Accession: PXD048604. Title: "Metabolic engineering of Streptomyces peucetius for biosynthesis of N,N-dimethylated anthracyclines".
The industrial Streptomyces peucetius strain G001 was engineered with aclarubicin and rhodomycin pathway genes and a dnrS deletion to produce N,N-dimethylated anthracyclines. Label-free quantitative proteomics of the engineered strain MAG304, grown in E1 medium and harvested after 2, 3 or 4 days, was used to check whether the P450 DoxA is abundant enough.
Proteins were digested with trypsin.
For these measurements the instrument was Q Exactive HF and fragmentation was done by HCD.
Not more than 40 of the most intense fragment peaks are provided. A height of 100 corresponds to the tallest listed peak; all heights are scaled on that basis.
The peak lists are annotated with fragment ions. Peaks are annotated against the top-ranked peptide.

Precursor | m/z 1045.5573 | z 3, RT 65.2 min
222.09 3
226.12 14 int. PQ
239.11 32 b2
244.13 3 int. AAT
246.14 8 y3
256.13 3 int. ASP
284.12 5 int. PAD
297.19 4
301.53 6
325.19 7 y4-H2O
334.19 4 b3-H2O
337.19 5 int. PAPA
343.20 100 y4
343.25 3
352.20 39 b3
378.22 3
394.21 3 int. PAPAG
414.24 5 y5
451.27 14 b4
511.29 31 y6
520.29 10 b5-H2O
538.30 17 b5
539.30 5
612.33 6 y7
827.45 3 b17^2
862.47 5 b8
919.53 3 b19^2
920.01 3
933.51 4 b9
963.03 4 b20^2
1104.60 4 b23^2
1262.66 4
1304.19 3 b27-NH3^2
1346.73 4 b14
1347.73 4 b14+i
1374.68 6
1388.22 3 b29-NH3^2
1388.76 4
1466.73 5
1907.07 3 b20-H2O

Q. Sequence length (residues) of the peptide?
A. The peptide has 33 residues.

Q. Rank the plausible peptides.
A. THLVSPQVAAATAVLGHLASPADLSDTPAPAGV
ID confidence: 0.99

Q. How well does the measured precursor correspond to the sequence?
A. Referenced to the computed m/z of 1045.5542, the error is +3.0 ppm.

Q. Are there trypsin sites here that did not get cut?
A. No, none.

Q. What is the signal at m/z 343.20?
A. m/z 343.20 is y4: the last 4 residues (PAGV), charge 1+.

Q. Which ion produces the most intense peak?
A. That peak, m/z 343.20, is y4: the last 4 residues (PAGV), charge 1+.